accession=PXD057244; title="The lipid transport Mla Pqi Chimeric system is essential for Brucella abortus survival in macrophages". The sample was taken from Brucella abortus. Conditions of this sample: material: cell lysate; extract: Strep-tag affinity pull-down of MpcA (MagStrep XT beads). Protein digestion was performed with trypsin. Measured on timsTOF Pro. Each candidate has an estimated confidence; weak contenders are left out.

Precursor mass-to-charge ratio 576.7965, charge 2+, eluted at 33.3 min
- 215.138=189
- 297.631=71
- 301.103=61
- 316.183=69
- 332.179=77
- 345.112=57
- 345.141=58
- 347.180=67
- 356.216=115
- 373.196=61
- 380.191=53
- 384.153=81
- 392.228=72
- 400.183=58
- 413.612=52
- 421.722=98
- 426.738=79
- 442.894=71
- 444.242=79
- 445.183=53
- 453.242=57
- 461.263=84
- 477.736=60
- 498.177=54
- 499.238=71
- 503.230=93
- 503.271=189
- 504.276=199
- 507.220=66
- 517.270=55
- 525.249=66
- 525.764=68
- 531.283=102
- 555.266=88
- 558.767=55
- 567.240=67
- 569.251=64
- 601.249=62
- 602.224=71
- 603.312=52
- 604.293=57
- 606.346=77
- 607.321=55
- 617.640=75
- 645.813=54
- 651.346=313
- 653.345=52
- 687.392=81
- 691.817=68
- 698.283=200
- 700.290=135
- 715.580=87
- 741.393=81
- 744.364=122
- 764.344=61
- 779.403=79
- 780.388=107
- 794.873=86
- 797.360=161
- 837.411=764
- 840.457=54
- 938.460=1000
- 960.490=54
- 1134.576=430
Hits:
1) TLTGEFTLDR, probability 99%
Calculated mass: 1151.5823 Da | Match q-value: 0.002 | Protein: Translocation and assembly module TamB C-terminal domain-containing protein (BruAb1_0049, Q57FW7) | Protein positions: 279-288 | Species: Brucella abortus
Annotated peaks: 938.460 is y8, 837.411 is y7, 651.346 is y5, 504.276 is y4, 215.138 is b2, 780.388 is y6, 316.183 is b3, 517.270 is y9-H2O^2